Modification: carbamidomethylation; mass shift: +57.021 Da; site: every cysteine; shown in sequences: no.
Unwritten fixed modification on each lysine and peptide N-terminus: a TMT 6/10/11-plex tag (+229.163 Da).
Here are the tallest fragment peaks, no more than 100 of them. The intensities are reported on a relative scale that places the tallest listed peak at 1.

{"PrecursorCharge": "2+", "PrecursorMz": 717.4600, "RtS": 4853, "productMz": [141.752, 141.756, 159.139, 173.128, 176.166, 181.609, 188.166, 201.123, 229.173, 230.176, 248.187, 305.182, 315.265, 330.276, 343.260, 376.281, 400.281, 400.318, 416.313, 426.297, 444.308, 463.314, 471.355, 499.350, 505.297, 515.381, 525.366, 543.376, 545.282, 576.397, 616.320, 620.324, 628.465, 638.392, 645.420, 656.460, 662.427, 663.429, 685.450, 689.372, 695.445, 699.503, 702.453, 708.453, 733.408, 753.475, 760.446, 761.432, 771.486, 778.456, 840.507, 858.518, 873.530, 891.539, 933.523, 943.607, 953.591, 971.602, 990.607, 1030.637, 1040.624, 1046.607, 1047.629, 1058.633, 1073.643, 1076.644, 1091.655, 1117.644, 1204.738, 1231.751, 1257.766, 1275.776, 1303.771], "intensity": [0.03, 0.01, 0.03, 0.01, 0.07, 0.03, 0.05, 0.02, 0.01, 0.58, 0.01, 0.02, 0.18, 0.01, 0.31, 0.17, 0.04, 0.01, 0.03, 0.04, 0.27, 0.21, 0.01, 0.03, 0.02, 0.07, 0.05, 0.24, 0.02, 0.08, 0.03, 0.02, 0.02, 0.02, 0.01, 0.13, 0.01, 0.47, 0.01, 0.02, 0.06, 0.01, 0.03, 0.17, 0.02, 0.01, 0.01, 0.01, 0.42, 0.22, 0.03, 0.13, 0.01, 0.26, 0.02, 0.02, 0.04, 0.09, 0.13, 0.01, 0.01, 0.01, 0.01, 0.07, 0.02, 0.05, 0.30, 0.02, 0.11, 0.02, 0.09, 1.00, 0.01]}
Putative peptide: LTVLDSLSK [0.99]
Chemical formula: C59[13C]8H118N12[15N]2O19
Theoretical neutral mass: 1432.8907 Da
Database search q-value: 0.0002
From protein: Phosphoglycerate kinase (pgk, Q8XD03)
Protein positions: 198-206
Residues whose order the peaks leave open: none
Fragment annotation:
y1	376.281
y2	463.314
y3	576.397
y4	663.429
y5	778.456
y6	891.539
y7	990.607
y8	1091.655
b1	343.260
b2	444.308
b3	543.376
b4	656.460
b5	771.486
b6	858.518
b7	971.602
b8	1058.633
y4-H2O	645.420
y5-H2O	760.446
y5-NH3	761.432
y6-H2O	873.530
y8-H2O	1073.643
b2-H2O	426.297
b3-H2O	525.366
b5-H2O	753.475
b6-H2O	840.507
b7-H2O	953.591
b8-H2O	1040.624
a1	315.265
a2	416.313
a3	515.381
a4	628.465
a7	943.607
a8	1030.637
p-H2O++	708.453
TV-CO internal	173.128
TV internal	201.123

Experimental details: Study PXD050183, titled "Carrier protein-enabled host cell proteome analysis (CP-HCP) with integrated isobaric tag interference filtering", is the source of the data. The sample material stems from Escherichia coli. DH5-alpha E. coli grown in LB, lysed, trypsin-digested, TMT-labelled and multiplexed with varying carrier proteome and BSA; analysed on Orbitrap Fusion by data-dependent MS2 or SPS-MS3 with real-time search. Experimental condition: strain: DH5-alpha; material: cell lysate digest; medium: LB broth. Proteolysis was carried out with trypsin. Acquisition details: instrument Orbitrap Fusion, fragmentation HCD.